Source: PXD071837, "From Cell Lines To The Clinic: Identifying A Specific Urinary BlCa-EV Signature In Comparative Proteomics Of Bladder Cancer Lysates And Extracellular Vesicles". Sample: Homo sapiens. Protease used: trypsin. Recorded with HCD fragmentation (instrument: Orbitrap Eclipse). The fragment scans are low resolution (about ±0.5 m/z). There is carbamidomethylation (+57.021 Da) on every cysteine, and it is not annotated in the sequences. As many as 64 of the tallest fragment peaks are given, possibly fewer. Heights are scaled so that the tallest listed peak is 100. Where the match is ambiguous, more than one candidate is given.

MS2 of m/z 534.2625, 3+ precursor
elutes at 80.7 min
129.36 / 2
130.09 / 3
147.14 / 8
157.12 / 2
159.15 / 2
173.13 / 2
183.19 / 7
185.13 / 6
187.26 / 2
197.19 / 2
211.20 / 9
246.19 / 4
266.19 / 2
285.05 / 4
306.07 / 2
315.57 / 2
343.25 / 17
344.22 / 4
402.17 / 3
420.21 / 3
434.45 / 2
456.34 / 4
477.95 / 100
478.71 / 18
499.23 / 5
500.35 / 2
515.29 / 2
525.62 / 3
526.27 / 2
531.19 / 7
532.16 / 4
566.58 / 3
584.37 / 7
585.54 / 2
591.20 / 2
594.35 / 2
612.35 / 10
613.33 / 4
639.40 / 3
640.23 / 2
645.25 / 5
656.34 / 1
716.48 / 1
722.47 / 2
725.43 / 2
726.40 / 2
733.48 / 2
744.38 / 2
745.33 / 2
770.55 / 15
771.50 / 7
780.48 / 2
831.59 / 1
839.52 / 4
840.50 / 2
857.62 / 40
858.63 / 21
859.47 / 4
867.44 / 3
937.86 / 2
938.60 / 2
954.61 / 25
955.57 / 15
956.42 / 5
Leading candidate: HFPGSLMSVNPGMAR
P(correct): 99%
Modified residues: none | Formula: C69H109N21O19S2 | Calculated mass: 1599.7650 Da | Precursor mass error: +0.4 ppm | From protein: Phosphatidylserine decarboxylase proenzyme, mitochondrial (PISD, Q9UG56) | Position in protein: 279-293 | Neutral mass: 1599.766 Da | Order not fixed by the main ion series: H1-F2, P3-L6, M7-S8, G12-M13, A14-R15
Peak identities: 211.20 (b4-H2O++); 246.19 (y2); 266.19 (y5++); 285.05 (b2); 531.19 (y5); 584.37 (b11++); 639.40 (b6); 645.25 (y6); 744.38 (y7)